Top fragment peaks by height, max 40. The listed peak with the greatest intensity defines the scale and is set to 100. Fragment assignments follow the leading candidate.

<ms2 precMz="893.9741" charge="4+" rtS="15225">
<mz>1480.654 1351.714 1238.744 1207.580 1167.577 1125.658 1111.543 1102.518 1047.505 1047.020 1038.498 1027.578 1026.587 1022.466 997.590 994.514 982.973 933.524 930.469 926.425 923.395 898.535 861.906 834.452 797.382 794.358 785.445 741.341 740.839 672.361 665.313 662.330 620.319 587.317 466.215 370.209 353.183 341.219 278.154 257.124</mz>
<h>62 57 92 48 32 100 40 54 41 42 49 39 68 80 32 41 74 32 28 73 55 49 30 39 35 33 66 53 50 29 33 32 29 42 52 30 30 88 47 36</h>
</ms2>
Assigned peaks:
1125.658: b10
1238.744: b11
341.219: b3
1022.466: y9
982.973: y18^2+
926.425: y17^2+
1026.587: b9
1480.654: y14
923.395: y8
1102.518: y20-NH3^2+
741.341: y14^2+ M+1
466.215: y4
740.839: y14^2+
1038.498: y19-NH3^2+
1207.580: y11
278.154: y2
257.124: internal-QQ
797.382: y15^2+
794.358: y7
665.313: y6
1167.577: y21^2+
370.209: internal-LQQ
861.906: y16^2+
Best candidate: IQVLTDKIDVLLQQIEELGSEGKVEEAQGMMK picked at isotope +1 - 0.90
Formula: C154H263N39O53S2 | Calculated mass: 3570.8525 Da | Bonds covered: 16 of 31 | Protein: Luc7-like protein 3 (LUC7L3, O95232) | Position in protein: 129-160

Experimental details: Species: Homo sapiens. Sample details: material: colon mucosa biopsy; clinical group: rheumatoid arthritis, gastrointestinal healthy; method: label-free LC-MS/MS, Q Exactive Plus, positive DDA. Protein cleavage by trypsin. Note that fragmentation was by HCD.